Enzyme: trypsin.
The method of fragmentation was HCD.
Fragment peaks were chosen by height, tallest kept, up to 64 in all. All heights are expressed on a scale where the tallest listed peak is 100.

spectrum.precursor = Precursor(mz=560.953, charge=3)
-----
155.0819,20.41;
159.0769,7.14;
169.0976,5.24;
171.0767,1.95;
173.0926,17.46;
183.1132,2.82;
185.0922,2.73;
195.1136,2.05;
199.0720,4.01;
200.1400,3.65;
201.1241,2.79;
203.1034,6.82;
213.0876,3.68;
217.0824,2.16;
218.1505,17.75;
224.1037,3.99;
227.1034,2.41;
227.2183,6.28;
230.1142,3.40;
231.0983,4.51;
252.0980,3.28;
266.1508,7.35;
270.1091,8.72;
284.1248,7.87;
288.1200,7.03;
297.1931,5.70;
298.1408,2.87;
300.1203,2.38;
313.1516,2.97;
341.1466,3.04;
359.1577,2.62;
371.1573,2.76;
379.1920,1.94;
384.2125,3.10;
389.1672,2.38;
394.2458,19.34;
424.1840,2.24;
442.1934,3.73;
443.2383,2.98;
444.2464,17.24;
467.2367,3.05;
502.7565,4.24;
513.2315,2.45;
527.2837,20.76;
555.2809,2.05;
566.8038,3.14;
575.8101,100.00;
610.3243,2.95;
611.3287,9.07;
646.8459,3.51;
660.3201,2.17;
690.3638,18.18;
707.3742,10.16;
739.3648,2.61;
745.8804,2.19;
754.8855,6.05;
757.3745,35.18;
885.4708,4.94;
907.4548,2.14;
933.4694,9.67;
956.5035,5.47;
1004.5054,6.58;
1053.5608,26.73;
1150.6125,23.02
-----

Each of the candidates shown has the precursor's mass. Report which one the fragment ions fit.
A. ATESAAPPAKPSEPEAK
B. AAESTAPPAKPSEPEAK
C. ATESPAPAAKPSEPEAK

A, which is ATESAAPPAKPSEPEAK.

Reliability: 99%
Fragment matches: b2-H2O = 155.08 | int(SA) = 159.08 | int(AP) = 169.10 | b2 = 173.09 | int(PS) = 185.09 | int(PP) = 195.11 | int(ES-H2O) = 199.07 | y2-H2O = 200.14 | y2-NH3 = 201.12 | int(TE-CO) = 203.10 | int(TE-H2O) = 213.09 | int(ES) = 217.08 | y2 = 218.15 | int(EP) = 227.10 | int(SAA) = 230.11 | int(TE) = 231.10 | int(APP) = 266.15 | int(ESA-H2O) = 270.11 | b3-H2O = 284.12 | int(ESA) = 288.12 | int(PAK) = 297.19 | int(PEA) = 298.14 | int(ESAA) = 359.16 | b4-H2O = 371.16 | y7 2+ = 379.19 | b4 = 389.17 | int(PPAK) = 394.25 | b5-H2O = 442.19 | y8 2+ = 443.24 | y4 = 444.25 | b11-NH3 2+ = 502.76 | b6-H2O = 513.23 | y10 2+ = 527.28 | p-NH3 3+ = 555.28 | y11-H2O 2+ = 566.80 | y11 2+ = 575.81 | int(PAKPSE) = 610.32 | y12 2+ = 611.33 | y13 2+ = 646.85 | y6 = 660.32 | y14 2+ = 690.36 | y7-H2O = 739.36 | y15-H2O 2+ = 745.88 | y15 2+ = 754.89 | y7 = 757.37 | y8 = 885.47 | b10-NH3 = 907.45 | y9 = 956.50 | b11-NH3 = 1004.51 | y10 = 1053.56 | y11 = 1150.61